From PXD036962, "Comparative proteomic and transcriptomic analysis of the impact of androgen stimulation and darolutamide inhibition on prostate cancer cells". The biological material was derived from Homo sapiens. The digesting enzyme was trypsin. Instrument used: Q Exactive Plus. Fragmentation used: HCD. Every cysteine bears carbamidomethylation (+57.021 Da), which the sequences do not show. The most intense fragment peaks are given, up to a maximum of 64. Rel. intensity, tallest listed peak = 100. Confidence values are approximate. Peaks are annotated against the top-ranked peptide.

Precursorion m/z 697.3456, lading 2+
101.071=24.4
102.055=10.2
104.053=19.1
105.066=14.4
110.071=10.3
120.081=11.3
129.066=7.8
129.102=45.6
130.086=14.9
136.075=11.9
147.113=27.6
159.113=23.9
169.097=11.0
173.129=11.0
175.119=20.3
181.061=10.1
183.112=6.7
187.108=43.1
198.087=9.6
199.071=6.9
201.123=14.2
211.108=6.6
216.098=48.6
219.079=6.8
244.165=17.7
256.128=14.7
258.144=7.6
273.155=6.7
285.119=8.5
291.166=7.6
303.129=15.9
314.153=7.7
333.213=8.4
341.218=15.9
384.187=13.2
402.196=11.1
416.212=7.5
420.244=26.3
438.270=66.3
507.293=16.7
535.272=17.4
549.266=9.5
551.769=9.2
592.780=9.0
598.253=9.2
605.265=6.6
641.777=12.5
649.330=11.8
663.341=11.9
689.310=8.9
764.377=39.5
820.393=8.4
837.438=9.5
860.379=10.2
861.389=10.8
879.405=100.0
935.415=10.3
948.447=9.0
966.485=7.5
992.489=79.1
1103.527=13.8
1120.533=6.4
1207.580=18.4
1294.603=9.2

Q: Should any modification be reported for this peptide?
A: No reportable modification.

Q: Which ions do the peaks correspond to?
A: 147.113 [y1 +K]; 333.213 [y3 +SV]; 420.244 [y4 +S]; 535.272 [y5 +D]; 764.377 [y7 +TQ]; 879.405 [y8 +D]; 992.489 [y9 +I]; 1207.580 [y11 +SQ]; 1294.603 [y12 +S]; 187.108 [b2 +VS]; 402.196 [b4 +SQ]; 129.102 [y1-H2O]; 130.086 [y1-NH3]; 861.389 [y8-H2O]; 1103.527 [y10-NH3]; 551.769 [y10-H2O^2+]; 169.097 [b2-H2O]; 256.128 [b3-H2O]; 384.187 [b4-H2O]; 159.113 [a2]; 198.087 [internal-SQ-H2O]; 216.098 [internal-SQ]; 285.119 [internal-SSQ-H2O]; 303.129 [internal-SSQ]; 416.212 [internal-SSQI]; 101.071 [Q immonium]

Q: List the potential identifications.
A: VSSQIDTQDSSVK (confidence 0.99)

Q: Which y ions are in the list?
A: y1, y3, y4, y5, y7, y8, y9, y11 and y12.

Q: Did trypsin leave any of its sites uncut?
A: None were missed.

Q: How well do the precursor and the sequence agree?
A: With a calculated m/z of 697.3439, the error comes to +2.4 ppm.